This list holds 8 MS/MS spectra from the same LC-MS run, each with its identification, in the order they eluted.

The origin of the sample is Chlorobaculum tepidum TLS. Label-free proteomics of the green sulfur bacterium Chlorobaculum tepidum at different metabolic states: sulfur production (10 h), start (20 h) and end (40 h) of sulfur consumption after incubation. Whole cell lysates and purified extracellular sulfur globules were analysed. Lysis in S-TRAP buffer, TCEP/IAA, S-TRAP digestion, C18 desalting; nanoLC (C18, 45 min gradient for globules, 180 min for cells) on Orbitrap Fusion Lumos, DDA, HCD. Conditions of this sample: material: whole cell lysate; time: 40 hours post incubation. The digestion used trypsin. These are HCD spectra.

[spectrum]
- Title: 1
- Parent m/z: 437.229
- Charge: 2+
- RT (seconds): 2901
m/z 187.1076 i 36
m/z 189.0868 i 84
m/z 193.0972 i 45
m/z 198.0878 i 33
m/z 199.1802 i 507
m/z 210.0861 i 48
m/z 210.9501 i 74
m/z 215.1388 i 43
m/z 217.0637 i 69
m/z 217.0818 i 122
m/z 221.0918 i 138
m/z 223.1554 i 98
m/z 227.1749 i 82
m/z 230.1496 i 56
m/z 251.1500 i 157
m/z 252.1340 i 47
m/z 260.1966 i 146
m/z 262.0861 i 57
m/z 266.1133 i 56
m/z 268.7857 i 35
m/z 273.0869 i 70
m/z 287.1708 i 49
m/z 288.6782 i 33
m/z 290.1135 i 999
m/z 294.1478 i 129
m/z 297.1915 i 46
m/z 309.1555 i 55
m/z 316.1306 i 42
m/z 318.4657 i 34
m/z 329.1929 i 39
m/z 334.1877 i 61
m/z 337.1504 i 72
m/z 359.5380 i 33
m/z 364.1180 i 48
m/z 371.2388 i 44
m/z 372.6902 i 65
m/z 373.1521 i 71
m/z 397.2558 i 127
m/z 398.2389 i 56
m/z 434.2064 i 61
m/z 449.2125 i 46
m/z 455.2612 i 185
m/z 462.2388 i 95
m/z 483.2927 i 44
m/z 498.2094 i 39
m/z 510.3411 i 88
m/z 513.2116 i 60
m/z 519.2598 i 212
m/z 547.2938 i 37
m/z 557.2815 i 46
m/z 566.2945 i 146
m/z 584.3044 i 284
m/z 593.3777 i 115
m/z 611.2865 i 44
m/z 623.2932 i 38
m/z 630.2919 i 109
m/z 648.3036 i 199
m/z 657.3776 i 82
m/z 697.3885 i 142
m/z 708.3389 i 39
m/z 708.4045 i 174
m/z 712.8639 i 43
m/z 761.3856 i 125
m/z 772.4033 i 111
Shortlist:
1. TDM[Oxidation]LHIK, 90%
What each peak is: 189.09 -> a2; 217.08 -> b2; 260.20 -> y2; 297.19 -> y5-CH4SO 2+; 329.19 -> y5 2+; 364.12 -> b3; 397.26 -> y3; 510.34 -> y4; 593.38 -> y5-CH4SO; 657.38 -> y5; 708.40 -> y6-CH4SO; 772.40 -> y6
Probably co-isolated: ILEGPAM[Oxidation]K/2 at m/z 437.74, with 227.17 -> b2; 294.15 -> y2; 462.24 -> y4; 519.26 -> y5; 648.30 -> y6; 761.39 -> y7

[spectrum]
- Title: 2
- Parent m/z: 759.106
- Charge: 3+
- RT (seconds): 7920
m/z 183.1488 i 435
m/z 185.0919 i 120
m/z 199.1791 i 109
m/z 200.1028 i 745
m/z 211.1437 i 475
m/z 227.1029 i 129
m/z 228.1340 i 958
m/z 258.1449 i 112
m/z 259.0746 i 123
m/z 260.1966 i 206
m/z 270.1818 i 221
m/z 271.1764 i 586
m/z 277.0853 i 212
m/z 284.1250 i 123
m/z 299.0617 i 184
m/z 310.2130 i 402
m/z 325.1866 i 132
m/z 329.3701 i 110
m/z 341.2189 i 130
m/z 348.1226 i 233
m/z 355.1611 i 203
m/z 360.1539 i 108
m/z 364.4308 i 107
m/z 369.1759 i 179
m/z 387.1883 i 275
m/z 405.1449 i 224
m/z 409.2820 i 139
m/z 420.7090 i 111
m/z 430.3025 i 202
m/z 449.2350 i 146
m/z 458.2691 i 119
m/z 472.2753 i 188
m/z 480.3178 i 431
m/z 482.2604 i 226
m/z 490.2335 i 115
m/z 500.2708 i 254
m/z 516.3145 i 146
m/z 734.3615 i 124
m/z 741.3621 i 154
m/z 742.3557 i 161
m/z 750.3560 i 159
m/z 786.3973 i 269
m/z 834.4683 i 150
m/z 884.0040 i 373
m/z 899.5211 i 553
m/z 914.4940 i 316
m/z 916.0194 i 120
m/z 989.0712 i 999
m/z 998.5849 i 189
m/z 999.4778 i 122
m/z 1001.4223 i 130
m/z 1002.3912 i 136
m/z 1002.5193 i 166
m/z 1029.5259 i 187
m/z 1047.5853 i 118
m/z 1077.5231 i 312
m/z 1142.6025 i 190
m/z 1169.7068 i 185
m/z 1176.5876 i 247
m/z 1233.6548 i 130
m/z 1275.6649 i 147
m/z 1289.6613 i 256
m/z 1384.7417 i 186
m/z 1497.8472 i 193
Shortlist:
1. AAGVPIVVAINKIDKPEANVEK, 90%
What each peak is: 200.10 -> b3; 228.13 -> int AGV; 258.14 -> y2-H2O; 270.18 -> int VVA; 310.21 -> int VPI; 325.19 -> int AGVP; 409.28 -> int VPIV; 449.24 -> y8-NH3 2+; 480.32 -> int PIVVA; 786.40 -> y7; 834.47 -> y15 2+; 884.00 -> y16 2+; 914.49 -> y8; 989.07 -> y18 2+; 1029.53 -> y9; 1142.60 -> y10; 1384.74 -> y12

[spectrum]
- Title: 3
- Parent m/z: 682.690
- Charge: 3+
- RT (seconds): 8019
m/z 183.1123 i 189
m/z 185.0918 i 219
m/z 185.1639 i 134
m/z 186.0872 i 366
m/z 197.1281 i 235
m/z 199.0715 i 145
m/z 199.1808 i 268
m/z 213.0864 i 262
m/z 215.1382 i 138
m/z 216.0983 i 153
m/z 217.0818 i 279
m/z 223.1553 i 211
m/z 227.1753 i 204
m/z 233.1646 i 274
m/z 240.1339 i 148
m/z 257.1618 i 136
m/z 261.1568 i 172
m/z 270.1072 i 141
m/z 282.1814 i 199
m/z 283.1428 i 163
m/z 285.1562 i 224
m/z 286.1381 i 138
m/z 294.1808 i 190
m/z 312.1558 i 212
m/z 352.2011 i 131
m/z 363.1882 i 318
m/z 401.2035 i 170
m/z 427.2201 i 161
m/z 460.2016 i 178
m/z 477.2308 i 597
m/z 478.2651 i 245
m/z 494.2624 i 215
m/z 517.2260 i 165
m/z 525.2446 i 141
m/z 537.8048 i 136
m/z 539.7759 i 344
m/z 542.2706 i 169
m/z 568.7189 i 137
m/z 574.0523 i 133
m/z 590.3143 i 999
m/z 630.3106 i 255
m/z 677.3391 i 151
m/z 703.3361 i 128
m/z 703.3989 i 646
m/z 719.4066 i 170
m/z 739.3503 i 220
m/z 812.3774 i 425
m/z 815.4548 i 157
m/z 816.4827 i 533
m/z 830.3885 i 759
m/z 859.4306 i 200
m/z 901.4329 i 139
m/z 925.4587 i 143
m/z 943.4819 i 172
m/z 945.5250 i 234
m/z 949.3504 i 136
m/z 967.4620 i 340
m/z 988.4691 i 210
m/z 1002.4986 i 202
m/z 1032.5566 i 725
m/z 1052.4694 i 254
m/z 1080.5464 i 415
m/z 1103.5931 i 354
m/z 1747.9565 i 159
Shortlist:
1. EALKADDSIASELLLNSEK, 99%
What each peak is: 352.20 -> y6 2+; 363.19 -> y3; 401.20 -> int IASE; 460.20 -> y4-NH3; 477.23 -> y4; 542.27 -> b11-H2O 2+; 590.31 -> y5; 703.40 -> y6; 812.38 -> b8-H2O; 816.48 -> y7; 830.39 -> b8; 925.46 -> b9-H2O; 943.48 -> b9; 945.53 -> y8; 1032.56 -> y9; 1103.59 -> y10

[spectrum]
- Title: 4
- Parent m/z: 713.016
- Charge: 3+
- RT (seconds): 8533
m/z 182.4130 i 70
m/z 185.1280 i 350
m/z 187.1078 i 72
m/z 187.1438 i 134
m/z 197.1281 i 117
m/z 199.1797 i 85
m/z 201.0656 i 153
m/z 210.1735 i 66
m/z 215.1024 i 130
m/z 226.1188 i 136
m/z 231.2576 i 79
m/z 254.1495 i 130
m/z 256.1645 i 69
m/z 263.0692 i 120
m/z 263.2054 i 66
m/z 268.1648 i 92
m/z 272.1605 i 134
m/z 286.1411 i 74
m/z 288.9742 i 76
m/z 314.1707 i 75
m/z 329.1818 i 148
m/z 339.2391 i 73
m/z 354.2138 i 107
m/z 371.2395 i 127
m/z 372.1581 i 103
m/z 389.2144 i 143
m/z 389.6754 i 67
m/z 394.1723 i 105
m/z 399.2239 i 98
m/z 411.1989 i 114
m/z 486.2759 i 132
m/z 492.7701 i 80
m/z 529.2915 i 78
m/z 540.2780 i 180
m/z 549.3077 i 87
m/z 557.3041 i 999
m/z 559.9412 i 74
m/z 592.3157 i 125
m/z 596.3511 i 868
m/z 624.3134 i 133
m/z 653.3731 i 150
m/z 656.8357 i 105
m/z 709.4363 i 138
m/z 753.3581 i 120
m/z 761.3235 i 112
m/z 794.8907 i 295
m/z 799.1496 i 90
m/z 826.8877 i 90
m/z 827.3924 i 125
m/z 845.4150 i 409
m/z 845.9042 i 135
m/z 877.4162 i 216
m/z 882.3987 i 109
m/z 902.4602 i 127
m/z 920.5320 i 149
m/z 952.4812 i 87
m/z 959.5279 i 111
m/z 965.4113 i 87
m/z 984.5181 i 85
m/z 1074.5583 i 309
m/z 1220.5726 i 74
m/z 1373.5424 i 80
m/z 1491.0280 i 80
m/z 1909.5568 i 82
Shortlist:
1. QIM[Oxidation]ELM[Oxidation]DAVDSYIPQPVR, 90%
What each peak is: 354.21 -> y3-NH3; 371.24 -> y3; 372.16 -> b3-NH3; 596.35 -> y5; 709.44 -> y6; 761.32 -> b6-NH3; 959.53 -> y8; 1074.56 -> y9

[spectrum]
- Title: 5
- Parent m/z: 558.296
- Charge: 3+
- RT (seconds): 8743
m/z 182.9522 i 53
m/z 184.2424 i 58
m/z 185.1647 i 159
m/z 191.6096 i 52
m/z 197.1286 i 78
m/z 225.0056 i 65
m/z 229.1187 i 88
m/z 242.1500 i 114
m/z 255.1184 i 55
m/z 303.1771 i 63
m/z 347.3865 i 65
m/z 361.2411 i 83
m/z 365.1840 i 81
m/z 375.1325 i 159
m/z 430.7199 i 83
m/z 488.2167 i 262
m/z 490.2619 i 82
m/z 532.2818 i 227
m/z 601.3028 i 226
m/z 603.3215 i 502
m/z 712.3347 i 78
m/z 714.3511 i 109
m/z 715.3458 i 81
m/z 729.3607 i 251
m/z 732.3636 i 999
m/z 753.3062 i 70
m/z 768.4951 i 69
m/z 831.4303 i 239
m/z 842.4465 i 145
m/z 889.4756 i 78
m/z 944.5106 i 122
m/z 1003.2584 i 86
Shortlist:
1. MDQLIQLVEATQQR, 99%
What each peak is: 229.12 -> int VE; 242.15 -> int QL; 303.18 -> y2; 375.13 -> b3; 488.22 -> b4; 532.28 -> y4; 601.30 -> b5; 603.32 -> y5; 712.33 -> b6-NH3; 714.35 -> y6-H2O; 715.35 -> y6-NH3; 729.36 -> b6; 732.36 -> y6; 831.43 -> y7; 842.45 -> b7; 944.51 -> y8

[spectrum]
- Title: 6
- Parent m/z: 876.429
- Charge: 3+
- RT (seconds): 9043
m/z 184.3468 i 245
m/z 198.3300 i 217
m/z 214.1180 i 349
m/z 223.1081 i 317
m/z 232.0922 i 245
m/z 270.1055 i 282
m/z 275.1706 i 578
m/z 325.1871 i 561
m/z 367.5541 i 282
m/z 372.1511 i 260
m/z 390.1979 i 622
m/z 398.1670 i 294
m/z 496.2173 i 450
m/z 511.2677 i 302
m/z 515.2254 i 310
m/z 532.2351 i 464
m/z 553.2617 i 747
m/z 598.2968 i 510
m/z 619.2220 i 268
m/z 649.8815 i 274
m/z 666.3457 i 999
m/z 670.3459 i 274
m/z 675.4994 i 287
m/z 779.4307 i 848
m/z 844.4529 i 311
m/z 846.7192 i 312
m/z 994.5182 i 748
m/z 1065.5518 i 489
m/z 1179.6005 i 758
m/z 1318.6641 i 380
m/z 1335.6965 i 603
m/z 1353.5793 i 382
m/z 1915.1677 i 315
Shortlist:
1. SGSSAAAPVGAWSYGVNASQLLYDGAK, 90%
What each peak is: 214.12 -> int VN; 232.09 -> b3; 275.17 -> y3; 325.19 -> int APVG; 372.15 -> b5-H2O; 390.20 -> y4; 511.27 -> int PVGAW; 532.24 -> b7; 553.26 -> y5; 598.30 -> int PVGAWS; 666.35 -> y6; 779.43 -> y7; 994.52 -> y9; 1065.55 -> y10; 1179.60 -> y11; 1318.66 -> y13-NH3; 1335.70 -> y13

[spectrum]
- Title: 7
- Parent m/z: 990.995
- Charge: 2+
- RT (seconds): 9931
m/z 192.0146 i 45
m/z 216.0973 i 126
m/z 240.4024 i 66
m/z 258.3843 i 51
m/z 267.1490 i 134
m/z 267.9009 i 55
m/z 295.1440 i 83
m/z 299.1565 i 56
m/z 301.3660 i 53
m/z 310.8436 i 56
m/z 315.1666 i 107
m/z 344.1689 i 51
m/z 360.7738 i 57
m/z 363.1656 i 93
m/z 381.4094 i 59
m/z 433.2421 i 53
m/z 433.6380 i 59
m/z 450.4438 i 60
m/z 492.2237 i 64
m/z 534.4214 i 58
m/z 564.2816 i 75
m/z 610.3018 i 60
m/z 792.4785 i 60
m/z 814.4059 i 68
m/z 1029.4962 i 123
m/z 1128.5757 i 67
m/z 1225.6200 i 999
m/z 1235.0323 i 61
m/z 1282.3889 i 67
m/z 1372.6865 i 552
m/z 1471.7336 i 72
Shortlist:
1. FFTNVFPVSQYELAYR, 90%
What each peak is: 216.10 -> int TN; 267.15 -> a2; 295.14 -> b2; 315.17 -> int TNV; 363.17 -> int FTN; 492.22 -> b4-H2O; 814.41 -> y6; 1029.50 -> y8; 1128.58 -> y9; 1225.62 -> y10; 1372.69 -> y11

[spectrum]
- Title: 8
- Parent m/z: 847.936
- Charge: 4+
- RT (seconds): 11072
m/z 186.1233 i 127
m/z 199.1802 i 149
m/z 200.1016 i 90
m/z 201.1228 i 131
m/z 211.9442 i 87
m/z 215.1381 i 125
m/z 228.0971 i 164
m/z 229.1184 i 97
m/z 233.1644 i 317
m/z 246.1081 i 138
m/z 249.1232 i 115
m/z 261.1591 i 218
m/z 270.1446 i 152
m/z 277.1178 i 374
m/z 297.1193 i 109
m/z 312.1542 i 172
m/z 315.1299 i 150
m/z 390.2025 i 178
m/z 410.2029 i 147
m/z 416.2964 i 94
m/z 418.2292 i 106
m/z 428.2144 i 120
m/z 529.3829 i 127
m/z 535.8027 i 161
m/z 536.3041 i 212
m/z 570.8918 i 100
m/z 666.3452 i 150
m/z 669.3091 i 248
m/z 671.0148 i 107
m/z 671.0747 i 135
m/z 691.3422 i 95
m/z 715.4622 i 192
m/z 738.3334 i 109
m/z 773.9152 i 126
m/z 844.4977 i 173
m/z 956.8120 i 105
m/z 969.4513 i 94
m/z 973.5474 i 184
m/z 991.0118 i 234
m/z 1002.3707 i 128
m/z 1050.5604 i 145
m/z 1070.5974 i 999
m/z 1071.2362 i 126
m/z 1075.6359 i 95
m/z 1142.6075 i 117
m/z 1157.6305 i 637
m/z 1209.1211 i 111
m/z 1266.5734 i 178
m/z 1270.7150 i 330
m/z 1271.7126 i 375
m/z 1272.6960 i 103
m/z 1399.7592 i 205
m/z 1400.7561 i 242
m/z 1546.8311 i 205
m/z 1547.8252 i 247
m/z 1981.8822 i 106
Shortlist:
1. TGSSLLDDGKPVDELDSLFELSPEEWLLRK, 90%
What each peak is: 228.10 -> b3-H2O; 246.11 -> b3; 312.15 -> int PVD; 315.13 -> b4-H2O; 390.20 -> int LFE; 416.30 -> y3; 428.21 -> b5-H2O; 529.38 -> y4; 535.80 -> y8 2+; 536.30 -> y8 2+ iso1; 669.31 -> int PVDELD; 715.46 -> y5; 773.92 -> y12 2+; 844.50 -> y6; 973.55 -> y7; 1070.60 -> y8; 1157.63 -> y9; 1270.72 -> y10; 1271.71 -> y10 iso1; 1399.76 -> y11; 1400.76 -> y11 iso1; 1546.83 -> y12; 1547.83 -> y12 iso1